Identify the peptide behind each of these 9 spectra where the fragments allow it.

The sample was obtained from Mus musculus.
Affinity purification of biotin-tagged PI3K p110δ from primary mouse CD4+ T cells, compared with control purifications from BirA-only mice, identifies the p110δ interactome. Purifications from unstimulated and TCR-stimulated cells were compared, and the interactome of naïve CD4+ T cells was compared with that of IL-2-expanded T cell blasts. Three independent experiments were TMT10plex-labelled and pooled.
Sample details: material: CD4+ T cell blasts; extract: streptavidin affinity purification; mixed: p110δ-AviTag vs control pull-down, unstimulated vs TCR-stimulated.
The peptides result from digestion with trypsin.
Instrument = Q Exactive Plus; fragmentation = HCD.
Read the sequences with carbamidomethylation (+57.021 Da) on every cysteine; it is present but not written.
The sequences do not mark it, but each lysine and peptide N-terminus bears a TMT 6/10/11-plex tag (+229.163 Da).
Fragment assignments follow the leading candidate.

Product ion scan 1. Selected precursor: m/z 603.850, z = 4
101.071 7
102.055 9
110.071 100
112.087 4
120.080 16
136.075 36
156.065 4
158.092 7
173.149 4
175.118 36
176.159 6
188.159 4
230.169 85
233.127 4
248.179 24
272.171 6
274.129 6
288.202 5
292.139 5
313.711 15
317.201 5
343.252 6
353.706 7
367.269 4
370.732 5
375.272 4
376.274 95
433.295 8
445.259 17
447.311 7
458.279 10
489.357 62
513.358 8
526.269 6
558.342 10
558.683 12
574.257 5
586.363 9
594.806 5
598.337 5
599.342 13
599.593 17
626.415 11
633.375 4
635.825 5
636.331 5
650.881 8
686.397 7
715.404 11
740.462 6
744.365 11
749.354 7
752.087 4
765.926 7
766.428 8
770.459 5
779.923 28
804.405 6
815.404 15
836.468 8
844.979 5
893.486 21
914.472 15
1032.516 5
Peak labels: 376.274 -> y1 +K | 489.357 -> y2 +L | 626.415 -> y3 +H | 313.711 -> y3^2 | 740.462 -> y4 +N | 370.732 -> y4^2 | 317.201 -> b1 +S | 445.259 -> b2 +Q | 558.342 -> b3 +L | 686.397 -> b4 +Q | 586.363 -> b6^2 +QK | 650.881 -> b7^2 +E | 715.404 -> b8^2 +E | 779.923 -> b9^2 +E | 836.468 -> b10^2 +I | 893.486 -> b11^2 +N | 599.342 -> prec-NH3^4 | 101.071 -> immonium Q | 102.055 -> immonium E | 110.071 -> immonium H | 230.169 -> tag ion | 599.593 -> prec-NH3^4 M+1
Shortlist: {"SQLQQKEEEINHLK selected as M+1": "very high, 99%"}
Molecular formula: C97[13C]12H182N25[15N]3O32; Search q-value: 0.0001; Observed mass: 2411.371 Da (M+1 peak); Residues the ladder does not order: Q5-K6

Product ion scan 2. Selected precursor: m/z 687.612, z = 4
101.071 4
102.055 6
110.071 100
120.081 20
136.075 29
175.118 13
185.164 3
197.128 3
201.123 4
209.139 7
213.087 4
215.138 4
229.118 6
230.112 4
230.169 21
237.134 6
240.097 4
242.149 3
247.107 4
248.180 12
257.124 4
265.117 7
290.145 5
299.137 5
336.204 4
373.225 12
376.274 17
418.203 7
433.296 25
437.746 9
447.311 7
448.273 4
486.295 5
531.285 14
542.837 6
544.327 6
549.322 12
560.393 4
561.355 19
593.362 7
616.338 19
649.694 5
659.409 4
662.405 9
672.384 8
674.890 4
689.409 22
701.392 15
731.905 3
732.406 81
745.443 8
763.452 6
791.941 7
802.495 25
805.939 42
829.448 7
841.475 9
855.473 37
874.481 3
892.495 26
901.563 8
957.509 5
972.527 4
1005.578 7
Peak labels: 175.118 -> y1 +R | 290.145 -> y2 +D | 418.203 -> y3 +Q | 531.285 -> y4 +L | 701.392 -> y6 +GI | 829.448 -> y7 +Q | 957.509 -> y8 +Q | 448.273 -> b2 +FA | 549.322 -> b3 +T | 662.405 -> b4 +L | 763.452 -> b5 +T | 892.495 -> b6 +E | 1005.578 -> b7 +L | 745.443 -> b5-H2O | 874.481 -> b6-H2O | 101.071 -> immonium Q | 102.055 -> immonium E | 120.081 -> immonium F | 136.075 -> immonium Y | 230.169 -> tag ion
Shortlist: {"FATLTELVEYYTQQQGILQDR selected as M+2": "very high, 98%"}
Molecular formula: C121[13C]4H194N29[15N]O39; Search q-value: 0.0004; Observed mass: 2746.419 Da (M+2 peak); Residues the ladder does not order: F1-A2, V8-Q13, G16-I17

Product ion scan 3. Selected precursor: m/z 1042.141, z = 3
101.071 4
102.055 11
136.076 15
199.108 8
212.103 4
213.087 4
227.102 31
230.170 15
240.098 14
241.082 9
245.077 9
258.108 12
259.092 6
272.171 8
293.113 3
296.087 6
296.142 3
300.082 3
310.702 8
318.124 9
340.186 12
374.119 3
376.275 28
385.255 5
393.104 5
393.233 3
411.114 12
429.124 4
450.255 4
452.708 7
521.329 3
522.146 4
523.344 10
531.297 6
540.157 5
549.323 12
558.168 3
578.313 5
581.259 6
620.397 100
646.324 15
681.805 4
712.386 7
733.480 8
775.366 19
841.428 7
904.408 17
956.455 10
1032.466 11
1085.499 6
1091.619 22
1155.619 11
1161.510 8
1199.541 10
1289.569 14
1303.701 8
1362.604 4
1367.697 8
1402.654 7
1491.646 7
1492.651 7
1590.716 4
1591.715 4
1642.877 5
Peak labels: 393.233 -> b1 +Y | 956.455 -> b6 | 101.071 -> immonium Q | 136.076 -> immonium Y | 230.170 -> tag ion
Shortlist: {"YYNQSAGGSHTIQRM[+15.9949]YGCDVGSDRR selected as M+1": "very low, 25%", "YDDM[+15.9949]ATCMKAVTEQGAELSNEER selected as M+2": "very low, 10%"}
More than one peptide fits the precursor and some of the fragments.
Observed mass: 3123.401 Da (M+1 peak)

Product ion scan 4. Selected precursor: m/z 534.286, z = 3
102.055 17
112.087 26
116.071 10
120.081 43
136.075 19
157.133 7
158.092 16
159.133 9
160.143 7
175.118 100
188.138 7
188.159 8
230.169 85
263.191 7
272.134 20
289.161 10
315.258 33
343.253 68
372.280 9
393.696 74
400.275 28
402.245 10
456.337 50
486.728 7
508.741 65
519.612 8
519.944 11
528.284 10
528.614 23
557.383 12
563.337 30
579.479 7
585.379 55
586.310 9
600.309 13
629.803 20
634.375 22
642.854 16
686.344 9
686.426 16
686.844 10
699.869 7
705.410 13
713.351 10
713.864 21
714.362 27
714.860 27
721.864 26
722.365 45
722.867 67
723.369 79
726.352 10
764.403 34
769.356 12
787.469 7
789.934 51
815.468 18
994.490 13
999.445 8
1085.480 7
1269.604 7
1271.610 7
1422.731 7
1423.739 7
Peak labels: 175.118 -> y1 +R | 289.161 -> y2 +N | 402.245 -> y3 +L | 764.403 -> y6 +SFQ | 508.741 -> y8^2 +TE[+21.9819] | 629.803 -> y10^2 +LE | 343.253 -> b1 +L | 456.337 -> b2 +L | 585.379 -> b3 +E | 686.426 -> b4 +T | 158.092 -> y1-NH3 | 272.134 -> y2-NH3 | 999.445 -> y8-NH3 | 315.258 -> a1 | 557.383 -> a3 | 528.284 -> prec-H2O^3 | 528.614 -> prec-NH3^3 | 102.055 -> immonium E | 112.087 -> immonium R-NH3 | 120.081 -> immonium F | 230.169 -> tag ion
Shortlist: {"LLETESFQLNR with a sodium ion in place of a proton (+21.982 Da); the site is not settled": "high, 90%"}
Observed mass: 1599.836 Da

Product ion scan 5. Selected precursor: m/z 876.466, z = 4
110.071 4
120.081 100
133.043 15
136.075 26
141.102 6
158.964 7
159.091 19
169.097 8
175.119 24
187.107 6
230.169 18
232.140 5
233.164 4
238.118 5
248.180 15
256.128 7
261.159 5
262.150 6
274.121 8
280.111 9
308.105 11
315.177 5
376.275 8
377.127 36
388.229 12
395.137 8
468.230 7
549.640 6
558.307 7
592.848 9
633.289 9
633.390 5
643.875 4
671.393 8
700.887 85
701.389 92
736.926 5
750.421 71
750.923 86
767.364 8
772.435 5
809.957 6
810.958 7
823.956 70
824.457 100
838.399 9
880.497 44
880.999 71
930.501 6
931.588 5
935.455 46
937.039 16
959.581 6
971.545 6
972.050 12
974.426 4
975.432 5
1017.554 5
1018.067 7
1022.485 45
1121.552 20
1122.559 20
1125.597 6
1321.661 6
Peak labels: 175.119 -> y1 +R | 388.229 -> y3 +NV | 767.364 -> y6 +SYE | 838.399 -> y7 +A | 935.455 -> y8 +P | 468.230 -> y8^2 | 1022.485 -> y9 +S | 1121.552 -> y10 +V | 1321.661 -> y12 +SL | 959.581 -> b6 | 592.848 -> b8^2 +PQ | 700.887 -> b10^2 +TD | 750.421 -> b11^2 +V | 823.956 -> b12^2 +F | 880.497 -> b13^2 +L | 937.039 -> b14^2 +I | 1125.597 -> b17-NH3^2 | 931.588 -> a6 | 141.102 -> int. PA-CO | 169.097 -> int. PA | 187.107 -> int. VS | 233.164 -> int. FL-CO | 238.118 -> int. SPA-H2O | 256.128 -> int. SPA | 261.159 -> int. FL | 274.121 -> int. IC | 280.111 -> int. CF-CO | 308.105 -> int. CF | 377.127 -> int. CFS-H2O | 395.137 -> int. CFS | 120.081 -> immonium F | 133.043 -> immonium C(cam) | 136.075 -> immonium Y | 230.169 -> tag ion | 701.389 -> b10^2 M+1 | 750.923 -> b11^2 M+1 | 824.457 -> b12^2 M+1 | 880.999 -> b13^2 M+1 | 1122.559 -> y10 M+1
Shortlist: {"LRPLSYPQTDVFLICFSLVSPASYENVR selected as M+2": "very high, 99%"}
Molecular formula: C158[13C]4H251N38[15N]O45S; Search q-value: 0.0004; Observed mass: 3501.835 Da (M+2 peak); Residues the ladder does not order: L1-Y6, P7-Q8, T9-D10, C15-F16, S17-L18, S23-E25, N26-V27

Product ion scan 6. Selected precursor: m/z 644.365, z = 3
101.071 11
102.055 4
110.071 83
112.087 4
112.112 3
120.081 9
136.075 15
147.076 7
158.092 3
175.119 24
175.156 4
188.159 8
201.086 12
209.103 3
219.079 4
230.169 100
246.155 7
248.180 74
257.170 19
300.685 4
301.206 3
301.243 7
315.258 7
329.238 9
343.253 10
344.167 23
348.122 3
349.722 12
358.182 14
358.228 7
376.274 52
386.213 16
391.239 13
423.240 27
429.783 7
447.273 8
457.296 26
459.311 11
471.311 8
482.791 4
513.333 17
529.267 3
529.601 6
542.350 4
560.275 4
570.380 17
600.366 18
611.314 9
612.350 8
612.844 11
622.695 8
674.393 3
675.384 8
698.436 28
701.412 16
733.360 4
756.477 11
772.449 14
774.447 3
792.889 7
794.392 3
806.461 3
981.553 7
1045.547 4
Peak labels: 376.274 -> y1 +K | 513.333 -> y2 +H | 257.170 -> y2^2 | 600.366 -> y3 +S | 300.685 -> y3^2 | 701.412 -> y4 +T | 772.449 -> y5 +A | 329.238 -> b1 +V | 457.296 -> b2 +Q | 570.380 -> b3 +L | 698.436 -> b4 +Q | 1045.547 -> b7 +M[+15.9949]AE | 981.553 -> b7-CH4SO | 301.243 -> a1 | 622.695 -> prec-CH4SO^3 | 348.122 -> int. M[+15.9949]AE | 101.071 -> immonium Q | 102.055 -> immonium E | 110.071 -> immonium H | 230.169 -> tag ion
Shortlist: {"VQLQM[+15.9949]AELATSHK selected as M+1": "very high, 99%"}
Molecular formula: C78[13C]8H146N20[15N]2O25S; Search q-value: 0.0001; Observed mass: 1930.073 Da (M+1 peak); Residues the ladder does not order: M5-E7

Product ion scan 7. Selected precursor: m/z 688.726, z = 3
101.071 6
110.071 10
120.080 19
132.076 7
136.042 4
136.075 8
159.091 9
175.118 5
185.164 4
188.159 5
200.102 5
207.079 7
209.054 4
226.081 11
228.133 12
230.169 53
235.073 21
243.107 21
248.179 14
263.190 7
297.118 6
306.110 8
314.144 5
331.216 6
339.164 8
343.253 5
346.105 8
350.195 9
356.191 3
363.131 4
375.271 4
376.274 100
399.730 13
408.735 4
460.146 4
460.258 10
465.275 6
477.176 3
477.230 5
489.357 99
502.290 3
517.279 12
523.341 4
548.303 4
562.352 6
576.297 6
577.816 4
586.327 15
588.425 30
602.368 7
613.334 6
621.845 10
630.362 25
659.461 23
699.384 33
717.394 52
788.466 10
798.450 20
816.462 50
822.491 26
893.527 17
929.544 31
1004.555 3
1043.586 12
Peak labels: 376.274 -> y1 +K | 489.357 -> y2 +I | 588.425 -> y3 +V | 659.461 -> y4 +A | 822.491 -> y5 +M[+31.9898] | 893.527 -> y6 +A | 331.216 -> b1 +T | 460.258 -> b2 +E | 517.279 -> b3 +G | 630.362 -> b4 +L | 717.394 -> b5 +S | 816.462 -> b6 +V | 929.544 -> b7 +L | 1043.586 -> b8 +N | 1004.555 -> y7-NH3 | 699.384 -> b5-H2O | 798.450 -> b6-H2O | 602.368 -> a4 | 788.466 -> a6 | 200.102 -> int. QA | 207.079 -> int. AM[+31.9898]-CO | 228.133 -> int. LN | 235.073 -> int. AM[+31.9898] | 243.107 -> int. NQ | 306.110 -> int. AM[+31.9898]A | 314.144 -> int. NQA | 356.191 -> int. LNQ | 363.131 -> int. QAM[+31.9898] | 477.176 -> int. NQAM[+31.9898] | 101.071 -> immonium Q | 230.169 -> tag ion
Shortlist: {"TEGLSVLNQAM[+31.9898]AVIK": "high, 90%"}
Molecular formula: C84[13C]8H160N20[15N]2O28S; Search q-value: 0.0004; Observed mass: 2063.156 Da; Residues the ladder does not order: none

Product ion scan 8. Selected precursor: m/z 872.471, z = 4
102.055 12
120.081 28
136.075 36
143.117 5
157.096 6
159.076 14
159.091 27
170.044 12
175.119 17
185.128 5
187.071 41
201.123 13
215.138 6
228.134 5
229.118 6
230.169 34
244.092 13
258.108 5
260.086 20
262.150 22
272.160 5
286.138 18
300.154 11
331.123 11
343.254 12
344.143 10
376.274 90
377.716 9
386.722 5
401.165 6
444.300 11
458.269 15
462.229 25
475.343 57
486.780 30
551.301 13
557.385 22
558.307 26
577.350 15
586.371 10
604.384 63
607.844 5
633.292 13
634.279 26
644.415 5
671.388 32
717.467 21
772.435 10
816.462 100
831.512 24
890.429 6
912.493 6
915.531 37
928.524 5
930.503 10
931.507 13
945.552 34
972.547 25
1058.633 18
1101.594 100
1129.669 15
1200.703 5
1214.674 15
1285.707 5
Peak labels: 376.274 -> y1 +K | 475.343 -> y2 +V | 604.384 -> y3 +E | 717.467 -> y4 +L | 831.512 -> y5 +N | 945.552 -> y6 +N | 1058.633 -> y7 +L | 1129.669 -> y8 +A | 1200.703 -> y9 +A | 772.435 -> y12^2 +DLD | 343.254 -> b1 +L | 444.300 -> b2 +T | 557.385 -> b3 +L | 644.415 -> b4 +S | 816.462 -> b6 +GD | 915.531 -> b7 +V | 972.547 -> b8 +G | 1101.594 -> b9 +E | 1214.674 -> b10 +L | 1285.707 -> b11 +A | 586.371 -> y3-H2O | 928.524 -> y6-NH3 | 157.096 -> int. VG | 159.076 -> int. AS | 185.128 -> int. LA | 187.071 -> int. GE | 201.123 -> int. LS | 215.138 -> int. TL | 228.134 -> int. LN | 229.118 -> int. DL | 258.108 -> int. DAA | 260.086 -> int. SGD | 272.160 -> int. LAS | 286.138 -> int. VGE | 300.154 -> int. GEL | 331.123 -> int. ASGD | 344.143 -> int. LDD | 401.165 -> int. DVGE | 102.055 -> immonium E | 230.169 -> tag ion
Shortlist: {"LTLSGDVGELASGDLGLDDLDAALNNLEVK selected as M+1": "very high, 99%"}
Molecular formula: C145[13C]8H255N35[15N]2O54; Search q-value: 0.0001; Observed mass: 3485.855 Da (M+1 peak); Residues the ladder does not order: G5-D6, S12-D18, D19-D21

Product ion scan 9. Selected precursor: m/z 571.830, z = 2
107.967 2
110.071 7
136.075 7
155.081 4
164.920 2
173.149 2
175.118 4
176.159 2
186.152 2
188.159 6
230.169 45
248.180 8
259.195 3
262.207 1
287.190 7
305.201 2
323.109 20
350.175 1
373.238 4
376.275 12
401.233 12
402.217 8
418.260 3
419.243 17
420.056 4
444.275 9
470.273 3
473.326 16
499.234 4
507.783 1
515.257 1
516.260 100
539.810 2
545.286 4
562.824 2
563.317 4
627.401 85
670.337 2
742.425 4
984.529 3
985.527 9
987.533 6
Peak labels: 376.275 -> y1 +K | 473.326 -> y2 +P | 627.401 -> y4 +GP | 742.425 -> y5 +N[+0.9840] | 287.190 -> b1 +G | 401.233 -> b2 +N | 516.260 -> b3 +N[+0.9840] | 670.337 -> b5 +GP | 499.234 -> b3-NH3 | 259.195 -> a1 | 373.238 -> a2 | 562.824 -> prec-H2O^2 | 563.317 -> prec-NH3^2 | 155.081 -> int. GP | 230.169 -> tag ion
Shortlist: {"GNN[+0.9840]GPPK": "high, 95%"}
Molecular formula: C44[13C]8H85N11[15N]2O15; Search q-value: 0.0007; Observed mass: 1141.645 Da; Residues the ladder does not order: G4-P5